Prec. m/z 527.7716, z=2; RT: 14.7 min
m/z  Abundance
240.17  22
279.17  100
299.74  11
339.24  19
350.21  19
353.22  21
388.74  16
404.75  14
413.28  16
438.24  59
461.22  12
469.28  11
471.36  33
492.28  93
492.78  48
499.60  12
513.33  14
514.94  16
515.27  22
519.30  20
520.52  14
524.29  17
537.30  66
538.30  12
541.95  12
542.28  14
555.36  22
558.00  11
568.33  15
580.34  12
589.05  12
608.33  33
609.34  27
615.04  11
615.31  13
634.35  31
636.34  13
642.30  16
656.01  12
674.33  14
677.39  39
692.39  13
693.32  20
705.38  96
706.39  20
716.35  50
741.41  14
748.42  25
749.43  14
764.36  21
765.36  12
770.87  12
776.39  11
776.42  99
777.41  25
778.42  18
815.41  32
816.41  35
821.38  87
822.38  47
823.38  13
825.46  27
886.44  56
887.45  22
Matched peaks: 240.17 b3, 279.17 y2, 339.24 b4, 350.21 y3, 469.28 y4-H2O, 492.28 y9^2, 568.33 b6, 615.31 y5, 705.38 b7, 706.39 b7 M+1, 716.35 y6, 776.42 b8, 777.41 b8 M+1, 815.41 y7, 886.44 y8, 887.45 y8 M+1
Interpretation: APAVTQHAPY (very likely, 90%)
Modified residues: none; Precursor error: +4.1 ppm; Intensity explained: 39%; Bond coverage: 8 of 9; Protein: Thioredoxin-dependent peroxide reductase, mitochondrial (PRDX3, P30048); Peptide ends: one end was not made by the enzyme; Residues whose order the peaks leave open: P9-Y10

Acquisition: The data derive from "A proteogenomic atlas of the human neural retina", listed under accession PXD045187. The sample comes from Homo sapiens. The sample: material: neural retina; clinical group: healthy (no visual impairment). The protein sample was treated with chymotrypsin for digestion. The spectra were recorded on timsTOF Pro 2. Fragments were measured at unit resolution, so match them within 0.5 m/z.